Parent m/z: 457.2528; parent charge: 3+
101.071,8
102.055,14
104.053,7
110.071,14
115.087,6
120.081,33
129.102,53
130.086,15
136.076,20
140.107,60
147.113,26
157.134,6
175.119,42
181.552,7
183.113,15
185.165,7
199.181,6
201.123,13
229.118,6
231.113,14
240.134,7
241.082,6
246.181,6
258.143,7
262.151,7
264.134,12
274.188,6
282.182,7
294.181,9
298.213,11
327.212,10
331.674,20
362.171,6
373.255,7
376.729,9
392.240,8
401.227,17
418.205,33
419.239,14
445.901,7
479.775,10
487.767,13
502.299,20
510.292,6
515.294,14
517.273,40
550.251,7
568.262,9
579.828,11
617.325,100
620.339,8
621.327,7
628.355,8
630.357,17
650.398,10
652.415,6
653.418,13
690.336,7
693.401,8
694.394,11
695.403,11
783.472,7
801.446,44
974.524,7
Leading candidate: NPK(+56.03)TDKLVNER, probability 0.90
Modified residues: propionylation on K3
Theoretical neutral mass: 1368.7361 Da
Explained intensity: 21%
Cleavages seen: 7 of 10
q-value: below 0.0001
Protein: Sodium/potassium-transporting ATPase subunit alpha-1 (ATP1A1, P05023)
Position in protein: 838-848
Taxon: Homo sapiens
Precursor neutral mass: 1368.737 Da
Labelled peaks:
102.055 → imm E
175.119 → y1+
240.134 → b4-H2O++
418.205 → y3+
419.239 → y10+++
487.767 → y8++
517.273 → y4+
579.828 → y9++
628.355 → y10++
630.357 → y5+
974.524 → y8+

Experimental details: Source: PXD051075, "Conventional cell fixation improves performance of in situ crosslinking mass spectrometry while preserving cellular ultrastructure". Organisms in this study: Escherichia coli and Homo sapiens. The digest was prepared with trypsin. Instrument used: Orbitrap Eclipse. Fragmentation used: HCD.